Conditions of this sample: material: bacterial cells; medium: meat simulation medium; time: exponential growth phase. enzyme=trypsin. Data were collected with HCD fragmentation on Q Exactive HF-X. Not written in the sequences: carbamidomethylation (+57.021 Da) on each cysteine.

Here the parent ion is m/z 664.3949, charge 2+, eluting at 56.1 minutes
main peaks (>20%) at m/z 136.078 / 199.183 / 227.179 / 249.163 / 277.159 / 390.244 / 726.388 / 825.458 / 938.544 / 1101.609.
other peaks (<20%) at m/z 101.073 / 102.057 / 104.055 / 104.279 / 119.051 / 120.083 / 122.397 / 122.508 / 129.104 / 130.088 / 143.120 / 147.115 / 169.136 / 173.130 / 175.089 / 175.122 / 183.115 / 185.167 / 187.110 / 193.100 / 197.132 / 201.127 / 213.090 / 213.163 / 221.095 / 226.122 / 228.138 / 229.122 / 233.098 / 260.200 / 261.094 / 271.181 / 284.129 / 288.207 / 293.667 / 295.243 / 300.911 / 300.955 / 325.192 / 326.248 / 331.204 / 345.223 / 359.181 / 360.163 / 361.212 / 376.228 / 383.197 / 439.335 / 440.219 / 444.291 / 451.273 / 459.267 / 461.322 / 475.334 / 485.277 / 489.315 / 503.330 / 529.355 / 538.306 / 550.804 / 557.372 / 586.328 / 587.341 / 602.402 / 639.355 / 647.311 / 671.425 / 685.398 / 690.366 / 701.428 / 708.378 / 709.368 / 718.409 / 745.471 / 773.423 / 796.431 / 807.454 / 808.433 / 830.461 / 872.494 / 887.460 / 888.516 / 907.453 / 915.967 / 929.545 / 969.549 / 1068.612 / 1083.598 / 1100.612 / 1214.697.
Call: ILYLVSTSYLR, very strong, 99%
Modifications: none; Chemical formula: C63H102N14O17; Intensity explained: 79%; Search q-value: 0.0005; Observed mass: 1326.775 Da; Peptide ends: one end was not made by the enzyme; Order not fixed by the main ion series: none
Fragment annotation:
y6	726.388
y7	825.458
b2	227.179
a2	199.183
y9	1101.609
Imm-Y	136.078
b3	390.244
y8	938.544
internal LY	277.159
internal LY-CO	249.163
y5	639.355
y1	175.122
y4	538.306
b4	503.330
internal LYLV	489.315
internal YLV	376.228
y10	1214.697
a4	475.334
y3	451.273
internal LV	213.163
internal LV-CO	185.167
y2	288.207
y6-H2O	708.378
b6-H2O	671.425
y7-H2O	807.454
internal VS	187.110
y6-NH3	709.368
y2-NH3	271.181
b5	602.402
y9-H2O	1083.598
y7-NH3	808.433